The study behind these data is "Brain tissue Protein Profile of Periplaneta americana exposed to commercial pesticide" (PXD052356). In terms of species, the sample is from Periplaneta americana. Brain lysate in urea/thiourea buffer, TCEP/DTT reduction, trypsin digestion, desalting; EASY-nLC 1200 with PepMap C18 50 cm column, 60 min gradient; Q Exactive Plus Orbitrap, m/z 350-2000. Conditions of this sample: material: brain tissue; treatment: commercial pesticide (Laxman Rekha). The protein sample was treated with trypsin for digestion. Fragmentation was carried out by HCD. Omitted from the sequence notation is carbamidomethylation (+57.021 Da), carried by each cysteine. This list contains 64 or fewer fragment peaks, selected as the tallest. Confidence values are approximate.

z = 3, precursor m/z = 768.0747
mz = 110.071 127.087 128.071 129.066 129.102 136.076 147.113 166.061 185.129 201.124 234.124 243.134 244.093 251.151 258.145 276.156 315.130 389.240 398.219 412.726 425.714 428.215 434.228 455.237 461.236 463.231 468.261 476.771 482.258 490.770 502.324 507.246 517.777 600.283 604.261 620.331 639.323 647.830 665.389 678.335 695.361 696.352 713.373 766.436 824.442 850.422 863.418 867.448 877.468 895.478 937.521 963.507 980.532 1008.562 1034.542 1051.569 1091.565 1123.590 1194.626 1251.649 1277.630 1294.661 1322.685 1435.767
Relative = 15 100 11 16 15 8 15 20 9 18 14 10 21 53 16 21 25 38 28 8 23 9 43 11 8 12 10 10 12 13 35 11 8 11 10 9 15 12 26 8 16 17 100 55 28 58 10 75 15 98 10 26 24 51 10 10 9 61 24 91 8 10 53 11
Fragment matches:
mz,ion
147.113,y1
276.156,y2
389.240,y3
502.324,y4
665.389,y5
766.436,y6
895.478,y7
1008.562,y8
1123.590,y9
1194.626,y10
1251.649,y11
1322.685,y12
1435.767,y13
251.151,b2
398.219,b3
455.237,b4
639.323,b6
696.352,b7
867.448,b8
434.228,b8(2+)
980.532,b9
490.770,b9(2+)
1051.569,b10
1294.661,b13
647.830,b13(2+)
129.102,y1-H2O
258.145,y2-H2O
877.468,y7-H2O
678.335,b7-H2O
850.422,b8-NH3
425.714,b8-NH3(2+)
963.507,b9-NH3
482.258,b9-NH3(2+)
1034.542,b10-NH3
517.777,b10-NH3(2+)
1091.565,b11-NH3
1277.630,b13-NH3
695.361,b14-H2O(2+)
129.066,AG internal
185.129,LA internal
243.134,IE internal
244.093,GAD internal
315.130,AGAD internal
507.246,IETY internal
110.071,imm(H)
136.076,imm(Y)
Best candidate: IHFGPSGK[+43.0058]LAGADIETYLLEK (prob. 0.90)
Elemental formula: C105H164N26O32; Theoretical neutral mass: 2301.2005 Da; Mass error: +0.8 ppm; Backbone bonds with an ion: 18 of 20; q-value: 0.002; Protein: Myosin heavy chain, muscle (ANN_16030, A0ABQ8SHU0); Species: Periplaneta americana; Measured neutral mass: 2301.202 Da; Residues the ladder does not order: I1-H2, P5-S6